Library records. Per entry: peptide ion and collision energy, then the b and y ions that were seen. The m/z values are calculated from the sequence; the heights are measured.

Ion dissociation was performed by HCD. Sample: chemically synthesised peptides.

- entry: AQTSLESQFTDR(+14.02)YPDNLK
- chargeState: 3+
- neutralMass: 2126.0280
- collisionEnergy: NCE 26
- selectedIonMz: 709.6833
mz Int. label
147.11 1 y1
200.10 33 b2
301.15 7 b3
374.24 4 y3
460.25 1 y7 2+
501.27 1 b5
568.29 1 y9 2+
586.32 2 y5
641.82 2 y10 2+
705.85 3 y11 2+
749.38 17 y6
813.89 24 y13 2+
870.43 15 y14 2+
913.95 36 y15 2+
919.50 2 y7
964.47 100 y16 2+
//

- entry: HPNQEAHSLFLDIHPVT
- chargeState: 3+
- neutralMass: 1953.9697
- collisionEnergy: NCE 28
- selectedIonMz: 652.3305
mz Int. label
110.07 100 H immonium
120.07 4 y1
219.13 4 y2
235.12 33 b2
316.19 83 y3
339.15 2 b6 2+
407.68 38 b7 2+
451.20 42 b8 2+
453.25 10 y4
507.74 22 b9 2+
566.33 21 y5
581.28 20 b10 2+
606.26 7 b5
637.82 8 b11 2+
639.85 4 y11 2+
675.36 6 y12 2+
677.30 23 b6
681.36 8 y6
695.33 76 b12 2+
751.87 25 b13 2+
794.44 13 y7
803.91 2 y14 2+
814.36 4 b7
820.40 19 b14 2+
860.94 6 y15 2+
909.46 22 y16 2+
941.51 18 y8
1054.59 7 y9
1141.63 10 y10
1389.65 2 b12
1502.74 8 b13
//

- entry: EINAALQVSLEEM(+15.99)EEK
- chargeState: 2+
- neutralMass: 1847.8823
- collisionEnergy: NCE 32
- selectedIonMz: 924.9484
mz Int. label
147.11 8 y1
243.13 26 b2
276.16 6 y2
357.18 93 b3
405.20 7 y3
428.21 42 b4
499.25 48 b5
552.23 23 y4
612.34 16 b6
681.28 24 y5
740.39 9 b7
810.32 26 y6
839.46 10 b8
860.43 5 y15 2+
923.40 20 y7
1010.43 100 y8
1109.50 54 y9
1237.56 49 y10
1350.65 51 y11
1421.68 31 y12
1492.72 7 y13
1606.76 9 y14
//

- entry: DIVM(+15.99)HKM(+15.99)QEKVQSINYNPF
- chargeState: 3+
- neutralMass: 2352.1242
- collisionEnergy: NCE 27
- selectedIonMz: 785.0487
mz Int. label
166.09 4 y1
229.12 3 b2
263.14 100 y2
328.19 2 b3
377.18 5 y3
605.32 2 y10 2+
612.28 2 b5
636.81 1 b10 2+
686.34 1 b11 2+
740.38 2 b6
750.37 4 b12 2+
793.89 4 b13 2+
850.43 8 b14 2+
907.45 11 b15 2+
988.98 8 b16 2+
1046.00 25 b17 2+
//

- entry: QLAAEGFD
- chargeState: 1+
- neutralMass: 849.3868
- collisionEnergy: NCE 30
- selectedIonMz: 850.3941
mz Int. label
134.04 4 y1
242.15 77 b2
281.11 35 y2
313.19 100 b3
338.13 19 y3
384.22 31 b4
467.18 17 y4
513.27 17 b5
538.21 15 y5
570.29 13 b6
609.25 11 y6
717.36 6 b7
//

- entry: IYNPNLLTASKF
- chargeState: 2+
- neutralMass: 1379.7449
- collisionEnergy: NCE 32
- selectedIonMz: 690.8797
mz Int. label
166.09 12 y1
277.15 65 b2
294.18 13 y2
381.21 15 y3
391.20 21 b3
452.25 10 y4
495.78 23 y9 2+
552.81 5 y10 2+
553.30 40 y5
602.29 3 b5
666.38 26 y6
715.38 5 b6
779.47 15 y7
893.51 15 y8
990.56 100 y9
1087.58 7 b10
1104.60 46 y10
1267.67 8 y11
//

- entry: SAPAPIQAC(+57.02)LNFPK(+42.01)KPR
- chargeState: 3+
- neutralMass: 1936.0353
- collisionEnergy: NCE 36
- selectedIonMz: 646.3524
mz Int. label
159.08 13 b2
175.12 13 y1
256.13 16 b3
272.17 29 y2
327.17 2 b4
334.22 18 y5 2+
400.27 11 y3
407.75 2 y6 2+
570.37 9 y4
601.33 3 y9 2+
636.85 12 y10 2+
667.42 100 y5
700.88 21 y11 2+
757.42 12 y12 2+
805.95 17 y13 2+
814.49 32 y6
841.46 3 y14 2+
889.99 3 y15 2+
928.54 35 y7
1041.62 21 y8
1201.65 18 y9
1272.69 20 y10
1400.75 11 y11
//

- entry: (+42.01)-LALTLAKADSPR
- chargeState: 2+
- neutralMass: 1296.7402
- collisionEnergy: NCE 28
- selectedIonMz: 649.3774
mz Int. label
175.12 6 y1
227.14 62 b2
272.17 5 y2
340.22 49 b3
359.20 79 y3
429.25 19 y8 2+
441.27 48 b4
474.23 16 y4
479.77 41 y9 2+
545.27 62 y5
554.35 12 b5
562.32 3 b11 2+
571.83 48 y11 2+
625.39 16 b6
673.36 56 y6
744.40 100 y7
824.52 7 b8
857.48 65 y8
939.55 43 b9
958.53 89 y9
1071.62 12 y10
1142.65 8 y11
//

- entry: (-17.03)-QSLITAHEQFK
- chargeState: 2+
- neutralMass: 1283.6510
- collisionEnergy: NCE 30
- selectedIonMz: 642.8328
mz Int. label
147.11 17 y1
294.18 15 y2
312.16 8 b3
344.67 7 y5 2+
380.19 4 y6 2+
422.24 9 y3
425.24 17 b4
430.72 27 y7 2+
487.26 24 y8 2+
526.29 19 b5
543.80 5 y9 2+
551.28 18 y4
587.32 1 y10 2+
597.32 2 b6
688.34 37 y5
734.38 6 b7
759.38 44 y6
860.43 100 y7
863.43 9 b8
973.51 11 y8
991.48 17 b9
1138.55 11 b10
//

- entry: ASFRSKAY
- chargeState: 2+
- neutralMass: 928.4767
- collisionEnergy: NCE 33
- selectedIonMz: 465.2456
mz Int. label
159.08 19 b2
182.08 100 y1
253.12 37 y2
339.19 10 b6 2+
374.71 85 b7 2+
381.21 2 y3
386.21 5 y6 2+
429.73 30 y7 2+
462.25 17 b4
468.25 4 y4
549.28 7 b5
624.35 8 y5
677.37 99 b6
748.41 45 b7
771.41 35 y6
858.45 31 y7
//

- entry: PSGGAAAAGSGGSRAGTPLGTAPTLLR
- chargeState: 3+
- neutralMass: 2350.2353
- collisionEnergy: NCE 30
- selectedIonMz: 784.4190
mz Int. label
175.12 8 y1
185.09 25 b2
242.11 9 b3
299.14 17 b4
370.17 31 b5
441.21 30 b6
512.25 25 b7
519.82 9 y10 2+
542.76 2 b14 2+
583.28 16 b8
599.39 9 y5
640.30 2 b9
657.31 8 b17 2+
670.42 4 y6
727.34 2 b10
762.38 3 b19 2+
771.47 4 y7
812.96 15 y17 2+
828.49 12 y8
856.48 17 y18 2+
876.93 4 b22 2+
884.99 88 y19 2+
920.51 100 y20 2+
941.58 3 y9
956.02 95 y21 2+
991.54 72 y22 2+
1027.06 14 y23 2+
1038.63 15 y10
1055.57 16 y24 2+
1084.08 62 y25 2+
1127.60 68 y26 2+
1196.70 2 y12
1313.62 4 b17
//